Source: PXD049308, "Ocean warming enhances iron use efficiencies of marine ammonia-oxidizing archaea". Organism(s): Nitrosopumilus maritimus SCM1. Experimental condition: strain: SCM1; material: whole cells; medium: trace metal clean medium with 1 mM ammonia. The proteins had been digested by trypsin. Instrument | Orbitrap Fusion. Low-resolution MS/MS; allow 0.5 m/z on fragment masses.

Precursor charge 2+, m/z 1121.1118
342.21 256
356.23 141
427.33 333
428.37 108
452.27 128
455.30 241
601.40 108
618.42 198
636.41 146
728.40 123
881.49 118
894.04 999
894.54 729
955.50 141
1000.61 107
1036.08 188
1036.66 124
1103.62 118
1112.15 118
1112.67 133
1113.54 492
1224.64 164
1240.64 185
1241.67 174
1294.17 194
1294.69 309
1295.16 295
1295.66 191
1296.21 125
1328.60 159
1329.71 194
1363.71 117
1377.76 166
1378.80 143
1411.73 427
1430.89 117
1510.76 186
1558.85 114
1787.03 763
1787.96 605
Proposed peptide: GIAGGVPMGATLVRPDILASMSK (90%)
Chemical formula: C97H169N27O29S2 | Theoretical neutral mass: 2240.2021 Da | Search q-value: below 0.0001 | Protein: Putative [LysW]-aminoadipate semialdehyde/glutamate semialdehyde transaminase (lysJ, A9A1K8)
Identified fragments:
* 452.27 = y4+
* 636.41 = y6+
* 1329.71 = y12+
* 1430.89 = y13+
* 1558.85 = y15+
* 1787.03 = y17+
* 894.04 = y17++
* 1000.61 = y20++
* 1036.08 = y21++
* 356.23 = b5+
* 455.30 = b6+
* 1377.76 = b15+
* 618.42 = y6-H2O+
* 427.33 = a6+
* 1112.15 = precursor-H2O++
* 1378.80 = b15+ isotope
* 1787.96 = y17+ isotope